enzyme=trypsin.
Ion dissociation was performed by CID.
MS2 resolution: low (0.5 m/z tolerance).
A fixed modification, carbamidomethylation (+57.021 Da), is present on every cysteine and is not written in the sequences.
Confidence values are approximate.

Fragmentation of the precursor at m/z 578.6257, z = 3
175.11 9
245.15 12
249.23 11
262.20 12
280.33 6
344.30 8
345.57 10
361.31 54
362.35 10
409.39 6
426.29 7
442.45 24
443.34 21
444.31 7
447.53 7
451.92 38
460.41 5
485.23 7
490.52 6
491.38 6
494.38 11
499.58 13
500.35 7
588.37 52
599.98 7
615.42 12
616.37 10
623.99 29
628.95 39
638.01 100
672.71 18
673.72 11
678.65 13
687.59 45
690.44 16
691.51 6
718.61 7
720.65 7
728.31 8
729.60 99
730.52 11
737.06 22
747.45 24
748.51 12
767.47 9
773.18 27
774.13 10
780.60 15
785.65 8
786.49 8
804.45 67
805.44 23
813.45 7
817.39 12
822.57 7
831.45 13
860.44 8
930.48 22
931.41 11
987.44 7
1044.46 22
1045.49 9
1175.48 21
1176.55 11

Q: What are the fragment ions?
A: 638.01 -> b13++ | 729.60 -> y15++ | 804.45 -> y8 | 361.31 -> y3 | 588.37 -> b12++ | 687.59 -> b14++ | 628.95 -> b13-H2O++ | 747.45 -> y7 | 805.44 -> y8 isotope | 930.48 -> b9 | 1044.46 -> b11 | 737.06 -> b15++ | 1175.48 -> b12 | 672.71 -> y13++ | 690.44 -> y6 | 780.60 -> b16++ | 831.45 -> b8 | 245.15 -> y2-NH3 | 615.42 -> b6 | 748.51 -> y7 isotope | 262.20 -> y2 | 1176.55 -> b12 isotope | 931.41 -> b9 isotope | 249.23 -> a2 | 494.38 -> b10++ | 362.35 -> y3 isotope | 175.11 -> y1 | 1045.49 -> b11 isotope | 344.30 -> y3-NH3 | 987.44 -> b10 | 485.23 -> b10-H2O++ | 813.45 -> b8-H2O | 280.33 -> y5++ | 691.51 -> y6 isotope | 460.41 -> y4

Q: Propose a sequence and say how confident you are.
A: YIGGHSDTVGGMVVVSR (near certain, 99%)